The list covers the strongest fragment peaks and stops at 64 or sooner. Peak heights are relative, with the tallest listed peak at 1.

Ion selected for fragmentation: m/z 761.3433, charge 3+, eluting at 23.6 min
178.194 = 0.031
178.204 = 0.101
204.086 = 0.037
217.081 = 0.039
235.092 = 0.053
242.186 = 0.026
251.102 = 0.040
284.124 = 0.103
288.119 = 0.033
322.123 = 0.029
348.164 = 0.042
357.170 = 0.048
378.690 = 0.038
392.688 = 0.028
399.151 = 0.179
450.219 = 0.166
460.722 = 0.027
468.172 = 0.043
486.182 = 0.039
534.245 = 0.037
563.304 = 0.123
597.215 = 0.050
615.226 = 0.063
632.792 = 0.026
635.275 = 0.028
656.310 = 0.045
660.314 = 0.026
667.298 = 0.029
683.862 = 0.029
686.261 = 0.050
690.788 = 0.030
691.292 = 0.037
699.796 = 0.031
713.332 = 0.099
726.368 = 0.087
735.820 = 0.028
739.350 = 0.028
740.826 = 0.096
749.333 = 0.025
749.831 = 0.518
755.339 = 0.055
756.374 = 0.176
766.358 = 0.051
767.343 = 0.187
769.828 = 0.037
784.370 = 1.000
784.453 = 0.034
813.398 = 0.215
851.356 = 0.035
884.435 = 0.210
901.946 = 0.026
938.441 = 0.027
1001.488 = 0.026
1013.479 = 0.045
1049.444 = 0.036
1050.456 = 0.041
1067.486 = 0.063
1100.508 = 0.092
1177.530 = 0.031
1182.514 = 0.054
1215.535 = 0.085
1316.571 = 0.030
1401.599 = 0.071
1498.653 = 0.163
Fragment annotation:
235.092  y2
322.123  y3
450.219  y4
563.304  y5
726.368  y6
813.398  y7
884.435  y8
1013.479  y9
1100.508  y10
1215.535  y11
1401.599  y13
1498.653  y14
749.831  y14^2+
656.310  b6
713.332  b7
357.170  b7^2+
784.370  b8
392.688  b8^2+
938.441  b10
1067.486  b11
534.245  b11^2+
1182.514  b12
635.275  b13^2+
699.796  b14^2+
217.081  y2-H2O
740.826  y14-H2O^2+
348.164  b7-H2O^2+
766.358  b8-H2O
767.343  b8-NH3
460.722  b10-H2O^2+
1050.456  b11-NH3
690.788  b14-H2O^2+
769.828  b16-H2O^2+
851.356  b17-H2O^2+
756.374  a8
755.339  precursor-H2O^3+
242.186  internal LK
251.102  internal SY
284.124  internal PGE
288.119  internal SEA
399.151  internal PGED
486.182  internal PGEDS
615.226  internal PGEDSE
691.292  b14-H2O^2+ iso1
Shortlist: {"QAREGNGAPGEDSEASYLKSSE": "99%"}
Theoretical neutral mass: 2281.0095 Da
Precursor mass error: -0.6 ppm
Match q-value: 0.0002
From protein: SS18 N-terminal domain-containing protein (LOC112280091, A0A2K1KTE0)
Species: Physcomitrium patens

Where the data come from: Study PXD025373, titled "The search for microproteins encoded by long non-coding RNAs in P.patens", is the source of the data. The sample derives from Physcomitrium patens. Endogenous peptide extraction as described previously; LC-MS/MS on a Q Exactive HF. Conditions of this sample: material: gametophore; extract: endogenous peptides. Keep in mind that nobody digested this sample with a protease before measuring it. The fragmentation method was HCD, and the measurements were made on Q Exactive HF.